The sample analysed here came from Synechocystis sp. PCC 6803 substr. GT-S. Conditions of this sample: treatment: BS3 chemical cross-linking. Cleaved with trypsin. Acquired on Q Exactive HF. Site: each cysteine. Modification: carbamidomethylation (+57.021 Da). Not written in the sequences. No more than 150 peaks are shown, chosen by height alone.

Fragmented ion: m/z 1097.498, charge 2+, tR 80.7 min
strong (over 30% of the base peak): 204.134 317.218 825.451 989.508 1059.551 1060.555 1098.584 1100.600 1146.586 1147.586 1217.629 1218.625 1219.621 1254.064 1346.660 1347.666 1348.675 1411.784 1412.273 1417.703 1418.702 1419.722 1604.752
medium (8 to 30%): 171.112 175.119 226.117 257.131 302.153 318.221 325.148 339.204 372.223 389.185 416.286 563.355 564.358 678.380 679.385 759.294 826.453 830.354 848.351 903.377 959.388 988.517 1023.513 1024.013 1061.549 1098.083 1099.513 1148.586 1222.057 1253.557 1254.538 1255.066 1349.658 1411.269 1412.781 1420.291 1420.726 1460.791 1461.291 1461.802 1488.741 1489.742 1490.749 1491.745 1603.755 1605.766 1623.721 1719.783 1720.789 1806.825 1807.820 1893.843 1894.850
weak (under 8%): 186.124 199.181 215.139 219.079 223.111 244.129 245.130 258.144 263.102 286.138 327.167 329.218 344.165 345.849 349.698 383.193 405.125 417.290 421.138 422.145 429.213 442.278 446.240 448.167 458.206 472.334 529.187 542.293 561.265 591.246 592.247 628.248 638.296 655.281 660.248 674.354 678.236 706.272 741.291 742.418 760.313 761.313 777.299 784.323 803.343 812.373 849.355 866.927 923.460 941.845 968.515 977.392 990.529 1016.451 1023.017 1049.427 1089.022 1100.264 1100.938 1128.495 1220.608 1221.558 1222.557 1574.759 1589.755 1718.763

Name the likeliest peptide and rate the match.
* GLMSSDDAAEASAYFDFVIGK | 0.90

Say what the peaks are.
171.112 is b2 | 186.124 is y2-H2O | 204.134 is y2 | 302.153 is b3 | 317.218 is y3 | 318.221 is y3 M+1 | 389.185 is b4 | 405.125 is int. SSDD | 416.286 is y4 | 417.290 is y4 M+1 | 421.138 is int. MSSD | 458.206 is b5-H2O | 563.355 is y5 | 564.358 is y5 M+1 | 591.246 is b6 | 678.380 is y6 | 679.385 is y6 M+1 | 706.272 is b7 | 759.294 is b8-H2O | 777.299 is b8 | 825.451 is y7 | 826.453 is y7 M+1 | 848.351 is b9 | 849.355 is b9 M+1 | 959.388 is b10-H2O | 977.392 is b10 | 988.517 is y8 | 1059.551 is y9 | 1060.555 is y9 M+1 | 1061.549 is y9 M+2 | 1146.586 is y10 | 1217.629 is y11 | 1346.660 is y12 | 1417.703 is y13 | 1488.741 is y14 | 1489.742 is y14 M+1 | 1490.749 is y14 M+2 | 1491.745 is y14 M+3 | 1603.755 is y15 | 1604.752 is y15 M+1 | 1605.766 is y15 M+2

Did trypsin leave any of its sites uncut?
Missed sites: 0.